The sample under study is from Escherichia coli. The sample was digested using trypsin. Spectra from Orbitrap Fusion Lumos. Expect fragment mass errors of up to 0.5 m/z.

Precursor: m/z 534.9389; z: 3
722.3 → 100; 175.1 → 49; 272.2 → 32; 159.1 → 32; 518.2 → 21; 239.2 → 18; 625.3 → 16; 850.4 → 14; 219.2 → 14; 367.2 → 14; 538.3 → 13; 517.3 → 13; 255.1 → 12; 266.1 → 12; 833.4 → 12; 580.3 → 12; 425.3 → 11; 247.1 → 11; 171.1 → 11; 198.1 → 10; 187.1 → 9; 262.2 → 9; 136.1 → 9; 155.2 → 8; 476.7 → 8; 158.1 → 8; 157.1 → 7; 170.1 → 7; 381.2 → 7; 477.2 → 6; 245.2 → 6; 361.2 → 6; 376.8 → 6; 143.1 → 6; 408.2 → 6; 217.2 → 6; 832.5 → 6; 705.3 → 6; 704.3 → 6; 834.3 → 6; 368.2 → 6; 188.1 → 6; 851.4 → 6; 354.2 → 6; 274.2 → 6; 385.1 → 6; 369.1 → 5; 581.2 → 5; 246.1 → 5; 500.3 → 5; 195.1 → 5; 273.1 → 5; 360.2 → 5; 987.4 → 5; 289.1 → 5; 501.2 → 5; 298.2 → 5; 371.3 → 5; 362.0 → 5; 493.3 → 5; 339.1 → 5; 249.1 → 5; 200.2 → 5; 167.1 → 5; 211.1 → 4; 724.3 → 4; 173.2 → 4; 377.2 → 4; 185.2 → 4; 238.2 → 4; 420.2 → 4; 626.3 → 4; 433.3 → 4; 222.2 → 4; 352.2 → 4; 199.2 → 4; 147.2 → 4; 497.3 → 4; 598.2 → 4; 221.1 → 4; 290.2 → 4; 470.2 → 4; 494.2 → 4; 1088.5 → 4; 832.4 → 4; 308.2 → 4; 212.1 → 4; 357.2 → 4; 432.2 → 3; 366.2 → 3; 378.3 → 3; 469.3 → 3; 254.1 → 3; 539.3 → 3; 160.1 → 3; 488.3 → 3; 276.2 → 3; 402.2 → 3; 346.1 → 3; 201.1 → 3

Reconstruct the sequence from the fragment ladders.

Neutral precursor mass: 1601.795 Da, from m/z 534.9389 at charge 3+.

Stepping through the y ions from the C-terminus, beginning from water plus a proton (19.018):
y1 175.1: +156.1 = R
y2 262.2: +87.1 = S
y3 425.3: +163.1 = Y
y4 538.3: +113.0 = L/I
y5 625.3: +87.0 = S
y6 722.3: +97.0 = P
y7 850.4: +128.1 = K/Q
y8 987.4: +137.0 = H
y9 1088.5: +101.1 = T
The last y ion falls 514.3 short of MH+, which corresponds to a gap that this step does not resolve

So far the sequence reads [gap 514.3]TH(K/Q)PSLYSR, with masses in place of the unread parts. Any L could be I.

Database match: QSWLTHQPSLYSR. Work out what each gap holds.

The gap of 514.3 is QSWL, calculated 514.254.
Calculated mass 1601.795 Da; observed 1601.795 Da.

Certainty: confident
Annotated peaks: Y immonium at 136.1 | y1-H2O at 157.1 | y1-NH3 at 158.1 | W immonium at 159.1 | y1 at 175.1 | b2-H2O at 198.1 | y2-NH3 at 245.2 | y2 at 262.2 | b6^2+ at 377.2 | b3-NH3 at 385.1 | b3 at 402.2 | y3-NH3 at 408.2 | y3 at 425.3 | b4-H2O at 497.3 | y4 at 538.3 | y4 iso1 at 539.3 | y5 at 625.3 | y5 iso1 at 626.3 | y6 at 722.3 | y7 at 850.4 | y7 iso1 at 851.4 | y8 at 987.4 | y9 at 1088.5